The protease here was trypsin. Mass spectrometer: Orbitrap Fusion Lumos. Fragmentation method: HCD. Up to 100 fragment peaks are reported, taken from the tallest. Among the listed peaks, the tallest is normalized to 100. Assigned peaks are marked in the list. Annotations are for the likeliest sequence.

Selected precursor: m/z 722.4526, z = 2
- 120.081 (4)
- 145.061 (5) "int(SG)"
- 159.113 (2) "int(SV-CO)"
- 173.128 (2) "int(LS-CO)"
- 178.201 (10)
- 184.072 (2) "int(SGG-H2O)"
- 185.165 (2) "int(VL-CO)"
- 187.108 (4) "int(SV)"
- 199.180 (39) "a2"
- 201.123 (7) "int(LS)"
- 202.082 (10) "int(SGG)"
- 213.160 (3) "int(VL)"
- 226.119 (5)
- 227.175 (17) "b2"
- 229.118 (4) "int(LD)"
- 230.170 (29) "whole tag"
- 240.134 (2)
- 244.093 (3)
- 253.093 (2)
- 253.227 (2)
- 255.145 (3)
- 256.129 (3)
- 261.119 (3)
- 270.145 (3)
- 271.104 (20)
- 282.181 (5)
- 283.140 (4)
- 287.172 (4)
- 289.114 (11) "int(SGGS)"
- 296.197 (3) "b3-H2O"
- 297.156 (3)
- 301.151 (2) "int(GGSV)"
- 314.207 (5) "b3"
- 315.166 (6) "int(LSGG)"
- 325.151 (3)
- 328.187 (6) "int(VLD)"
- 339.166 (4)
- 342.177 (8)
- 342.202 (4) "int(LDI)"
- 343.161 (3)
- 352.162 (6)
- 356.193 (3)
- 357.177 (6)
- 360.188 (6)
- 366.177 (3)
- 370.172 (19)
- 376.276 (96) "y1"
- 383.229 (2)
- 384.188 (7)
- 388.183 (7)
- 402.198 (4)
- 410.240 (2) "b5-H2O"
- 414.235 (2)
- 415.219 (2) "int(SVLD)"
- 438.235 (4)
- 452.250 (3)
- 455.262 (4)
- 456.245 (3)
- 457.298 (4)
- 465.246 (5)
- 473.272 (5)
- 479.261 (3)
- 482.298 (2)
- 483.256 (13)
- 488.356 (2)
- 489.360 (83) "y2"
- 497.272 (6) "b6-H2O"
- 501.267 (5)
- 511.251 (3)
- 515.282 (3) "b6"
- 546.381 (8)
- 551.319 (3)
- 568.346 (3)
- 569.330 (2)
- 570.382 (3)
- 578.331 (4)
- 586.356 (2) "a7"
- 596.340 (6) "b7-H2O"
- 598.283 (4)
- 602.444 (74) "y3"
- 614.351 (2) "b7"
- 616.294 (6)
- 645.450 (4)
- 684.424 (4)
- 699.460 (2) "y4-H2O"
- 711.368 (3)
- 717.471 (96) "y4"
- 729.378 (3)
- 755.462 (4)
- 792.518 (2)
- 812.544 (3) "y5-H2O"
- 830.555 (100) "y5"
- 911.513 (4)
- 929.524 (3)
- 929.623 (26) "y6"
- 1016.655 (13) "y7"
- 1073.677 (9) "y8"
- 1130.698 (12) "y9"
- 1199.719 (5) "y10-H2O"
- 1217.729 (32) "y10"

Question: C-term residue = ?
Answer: Lysine (K).

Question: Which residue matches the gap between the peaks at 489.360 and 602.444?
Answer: The interval measures 113.084 and matches leucine or isoleucine (L/I), residue mass 113.084.

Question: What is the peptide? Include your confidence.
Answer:
  LLSGGSVLDIIK[TMT6plex] (very strong)